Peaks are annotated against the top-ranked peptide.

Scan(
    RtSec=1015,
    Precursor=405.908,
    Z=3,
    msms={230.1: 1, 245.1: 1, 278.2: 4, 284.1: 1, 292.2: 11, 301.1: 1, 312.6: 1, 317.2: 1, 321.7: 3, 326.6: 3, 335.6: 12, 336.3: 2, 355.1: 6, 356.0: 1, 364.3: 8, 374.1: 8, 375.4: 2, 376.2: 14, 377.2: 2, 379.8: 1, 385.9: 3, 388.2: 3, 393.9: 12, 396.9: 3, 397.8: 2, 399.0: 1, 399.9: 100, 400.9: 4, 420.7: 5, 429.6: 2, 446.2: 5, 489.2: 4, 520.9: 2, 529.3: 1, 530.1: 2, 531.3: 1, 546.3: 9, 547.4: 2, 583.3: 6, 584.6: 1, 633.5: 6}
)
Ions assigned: 376.2 y1 | 489.2 y2 | 546.3 y3 | 633.5 y4 | 385.9 y5^2+ | 446.2 b2 | 583.3 b3 | 292.2 b3^2+ | 335.6 b4^2+ | 364.3 b5^2+ | 420.7 b6^2+ | 326.6 b4-H2O^2+ | 355.1 b5-H2O^2+ | 399.9 parent-H2O^3+ | 377.2 y1 M+1 | 547.4 y3 M+1
Best hit: (tmt)-TDHSGIK(tmt), probable, 95%
Mods: a TMT 6/10/11-plex tag on the N-terminus and a TMT 6/10/11-plex tag on K7
Formula: C47[13C]8H92N12[15N]2O16
Calculated monoisotopic mass: 1214.7025 Da
Intensity explained: 76%
Cleavages seen: 5 of 6
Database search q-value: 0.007
Precursor neutral mass: 1214.702 Da

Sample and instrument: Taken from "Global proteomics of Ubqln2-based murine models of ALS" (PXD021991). Species in the dataset: Homo sapiens and Mus musculus. Conditions of this sample: material: hippocampus; tmt channels: Ubqln2 knockout and wild type littermates mixed; method: TMT10-plex SPS-MS3, Orbitrap Fusion; fraction: 3. Proteolysis: trypsin. Fragmentation by CID. The fragment scans are low resolution (about ±0.5 m/z).